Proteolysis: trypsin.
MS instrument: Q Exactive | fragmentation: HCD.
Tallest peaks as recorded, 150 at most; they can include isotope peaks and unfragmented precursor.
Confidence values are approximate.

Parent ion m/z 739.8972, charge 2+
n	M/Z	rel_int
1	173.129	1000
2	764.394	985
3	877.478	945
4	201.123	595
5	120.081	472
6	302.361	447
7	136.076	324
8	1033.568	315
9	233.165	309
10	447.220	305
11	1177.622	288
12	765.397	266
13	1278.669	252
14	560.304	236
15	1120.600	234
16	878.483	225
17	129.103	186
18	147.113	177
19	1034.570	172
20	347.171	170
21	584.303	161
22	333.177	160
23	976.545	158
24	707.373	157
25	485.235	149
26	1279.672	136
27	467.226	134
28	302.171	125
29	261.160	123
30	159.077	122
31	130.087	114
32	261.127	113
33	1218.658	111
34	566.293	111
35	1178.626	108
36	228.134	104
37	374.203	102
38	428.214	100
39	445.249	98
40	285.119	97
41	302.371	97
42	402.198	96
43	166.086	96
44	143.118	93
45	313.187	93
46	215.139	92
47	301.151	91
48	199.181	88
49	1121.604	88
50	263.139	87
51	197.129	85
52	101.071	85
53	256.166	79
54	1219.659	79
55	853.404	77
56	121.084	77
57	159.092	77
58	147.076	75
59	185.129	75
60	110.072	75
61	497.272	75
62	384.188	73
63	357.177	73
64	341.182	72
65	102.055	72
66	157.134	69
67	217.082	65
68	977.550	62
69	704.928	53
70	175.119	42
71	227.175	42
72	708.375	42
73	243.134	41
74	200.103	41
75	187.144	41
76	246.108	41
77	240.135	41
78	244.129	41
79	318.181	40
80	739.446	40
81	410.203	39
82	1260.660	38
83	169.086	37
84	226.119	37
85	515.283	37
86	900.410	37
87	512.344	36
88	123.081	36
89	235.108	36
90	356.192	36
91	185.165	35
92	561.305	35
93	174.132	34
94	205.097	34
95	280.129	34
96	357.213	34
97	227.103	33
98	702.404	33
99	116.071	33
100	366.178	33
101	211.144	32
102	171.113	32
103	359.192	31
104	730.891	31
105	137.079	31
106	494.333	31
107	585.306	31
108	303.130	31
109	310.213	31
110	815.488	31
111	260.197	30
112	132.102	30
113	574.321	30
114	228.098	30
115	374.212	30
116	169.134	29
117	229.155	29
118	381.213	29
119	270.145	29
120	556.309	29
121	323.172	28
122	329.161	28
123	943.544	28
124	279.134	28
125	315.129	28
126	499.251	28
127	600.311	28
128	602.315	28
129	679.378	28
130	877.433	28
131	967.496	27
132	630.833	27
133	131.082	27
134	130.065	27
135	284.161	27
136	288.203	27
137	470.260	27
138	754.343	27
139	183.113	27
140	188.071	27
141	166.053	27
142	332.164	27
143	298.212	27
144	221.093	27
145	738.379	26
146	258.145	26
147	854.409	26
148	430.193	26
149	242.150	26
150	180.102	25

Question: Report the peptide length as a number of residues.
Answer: 15 residues long.

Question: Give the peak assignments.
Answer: 102.055 -> immonium E; 120.081 -> immonium F; 121.084 -> immonium F iso1; 129.103 -> y1-H2O+; 130.087 -> y1-NH3+; 131.082 -> int. TG-CO; 143.118 -> int. LG-CO; 147.113 -> y1+; 159.077 -> int. TG; 171.113 -> int. LG; 173.129 -> a2+; 174.132 -> a2+ iso1; 183.113 -> b2-H2O+; 187.144 -> int. LT-CO; 197.129 -> int. LT-H2O; 201.123 -> b2+; 205.097 -> int. GF; 215.139 -> int. LT; 226.119 -> int. SGV-H2O; 228.098 -> int. TGS-H2O; 228.134 -> int. IN; 233.165 -> int. FI-CO; 244.129 -> int. SGV; 246.108 -> int. TGS; 258.145 -> y2-H2O+; 261.160 -> int. FI; 284.161 -> b3-H2O+; 301.151 -> int. GSGV; 302.171 -> b3+; 303.130 -> int. TGSG; 318.181 -> int. LGF; 333.177 -> y3+; 341.182 -> b4-H2O+; 357.213 -> int. SGVL; 359.192 -> b4+; 428.214 -> b5-H2O+; 430.193 -> y4-NH3+; 447.220 -> y4+; 485.235 -> b6-H2O+; 560.304 -> y5+; 561.305 -> y5+ iso1; 574.321 -> a7+; 584.303 -> b7-H2O+; 585.306 -> b7-H2O+ iso1; 602.315 -> b7+; 630.833 -> y13-H2O++; 707.373 -> y6+; 708.375 -> y6+ iso1; 730.891 -> precursor-H2O++; 764.394 -> y7+; 765.397 -> y7+ iso1; 877.478 -> y8+; 878.483 -> y8+ iso1; 976.545 -> y9+; 977.550 -> y9+ iso1; 1033.568 -> y10+; 1034.570 -> y10+ iso1; 1120.600 -> y11+; 1121.604 -> y11+ iso1; 1177.622 -> y12+; 1178.626 -> y12+ iso1; 1260.660 -> y13-H2O+; 1278.669 -> y13+; 1279.672 -> y13+ iso1

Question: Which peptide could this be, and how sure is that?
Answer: SLTGSGVLGFINGEK
Est. probability: 0.99

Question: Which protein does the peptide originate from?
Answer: P-type Zn(2+) transporter (cadA1, Q8RNN5), residues 395 to 409.

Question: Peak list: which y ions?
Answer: y1, y3, y4, y5, y6, y7, y8, y9, y10, y11, y12 and y13.

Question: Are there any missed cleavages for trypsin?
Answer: No, none.